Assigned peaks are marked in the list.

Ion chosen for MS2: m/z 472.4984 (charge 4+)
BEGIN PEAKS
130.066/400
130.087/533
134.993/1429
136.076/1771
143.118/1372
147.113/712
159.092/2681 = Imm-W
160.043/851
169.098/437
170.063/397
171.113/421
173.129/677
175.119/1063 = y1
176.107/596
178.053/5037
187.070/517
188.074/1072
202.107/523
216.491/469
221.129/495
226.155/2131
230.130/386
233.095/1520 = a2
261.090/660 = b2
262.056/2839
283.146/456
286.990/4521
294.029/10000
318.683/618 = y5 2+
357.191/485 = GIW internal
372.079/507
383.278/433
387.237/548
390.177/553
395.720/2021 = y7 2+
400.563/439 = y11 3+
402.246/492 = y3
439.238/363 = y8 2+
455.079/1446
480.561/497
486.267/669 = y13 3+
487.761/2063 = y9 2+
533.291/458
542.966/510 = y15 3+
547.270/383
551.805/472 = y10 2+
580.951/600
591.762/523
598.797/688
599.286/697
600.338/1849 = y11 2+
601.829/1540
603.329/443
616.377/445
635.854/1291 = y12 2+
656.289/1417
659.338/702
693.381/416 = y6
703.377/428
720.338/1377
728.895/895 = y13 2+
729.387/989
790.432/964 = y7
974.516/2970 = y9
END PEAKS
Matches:
1. MEGIWAPKPSPGPHLNR | 0.99
Modifications: none
Chemical formula: C85H131N25O22S
Monoisotopic mass: 1885.9621 Da
Share of listed intensity explained: 30%
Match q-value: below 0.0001
Protein: 40S ribosomal protein S4 (Esi_0162_0045, D7FLZ5)
Protein positions: 23-39
Neutral mass: 1885.964 Da
Order not fixed by the main ion series: M1-E2, G3-I4, P13-H14, L15-N16

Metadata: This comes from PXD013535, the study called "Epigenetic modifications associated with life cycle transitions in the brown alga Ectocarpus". This one is from Ectocarpus siliculosus. The sample: strain: Ec32; material: histones from isolated nuclei; extract: acid-extracted histones, SDS-PAGE gel band, protease digest. The proteins had been digested by trypsin. Acquisition: HCD on Q Exactive HF-X.